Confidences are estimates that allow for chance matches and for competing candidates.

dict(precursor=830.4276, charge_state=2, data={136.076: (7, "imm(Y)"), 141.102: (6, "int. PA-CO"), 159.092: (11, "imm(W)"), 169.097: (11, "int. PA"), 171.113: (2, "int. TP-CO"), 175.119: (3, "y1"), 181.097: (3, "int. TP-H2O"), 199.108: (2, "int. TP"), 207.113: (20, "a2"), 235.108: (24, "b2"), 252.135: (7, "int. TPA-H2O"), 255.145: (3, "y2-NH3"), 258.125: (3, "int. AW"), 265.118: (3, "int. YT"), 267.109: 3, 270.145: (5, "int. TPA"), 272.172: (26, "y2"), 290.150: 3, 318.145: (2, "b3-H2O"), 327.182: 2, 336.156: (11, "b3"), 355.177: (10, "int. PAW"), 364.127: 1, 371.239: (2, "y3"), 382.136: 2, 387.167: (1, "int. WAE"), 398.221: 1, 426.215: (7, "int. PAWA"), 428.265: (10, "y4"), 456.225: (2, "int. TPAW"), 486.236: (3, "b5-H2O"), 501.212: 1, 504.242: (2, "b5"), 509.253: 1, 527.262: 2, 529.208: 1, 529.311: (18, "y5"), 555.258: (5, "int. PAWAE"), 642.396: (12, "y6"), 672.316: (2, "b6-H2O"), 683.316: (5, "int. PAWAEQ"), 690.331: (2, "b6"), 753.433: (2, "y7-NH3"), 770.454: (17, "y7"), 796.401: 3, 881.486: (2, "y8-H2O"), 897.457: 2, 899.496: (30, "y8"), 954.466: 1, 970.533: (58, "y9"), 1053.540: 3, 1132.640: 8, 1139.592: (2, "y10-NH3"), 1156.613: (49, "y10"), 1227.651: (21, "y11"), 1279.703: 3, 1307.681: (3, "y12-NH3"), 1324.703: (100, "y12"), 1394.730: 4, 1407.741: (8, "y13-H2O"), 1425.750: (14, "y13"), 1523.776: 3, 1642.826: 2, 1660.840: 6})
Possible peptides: {"AYTPAWAEQITGVPR": "high"}
Molecular formula: C76H114N20O22 | Monoisotopic mass: 1658.8417 Da | Error: -0.6 ppm | Share of listed intensity explained: 91% | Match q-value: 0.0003 | Stretches of unproven order: A1-Y2

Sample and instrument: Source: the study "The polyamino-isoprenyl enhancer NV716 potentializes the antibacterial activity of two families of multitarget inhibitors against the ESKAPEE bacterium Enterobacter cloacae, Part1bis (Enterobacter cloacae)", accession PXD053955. The origin of the sample is Enterobacter cloacae. Recorded for this sample: strain: ATCC 23355; material: cell lysate; extract: streptavidin enrichment of click-labelled proteins. Digestion: trypsin. Analysis was carried out on Q Exactive Plus. Processing: isotope clusters collapsed and converted to charge 1; other peaks left as measured.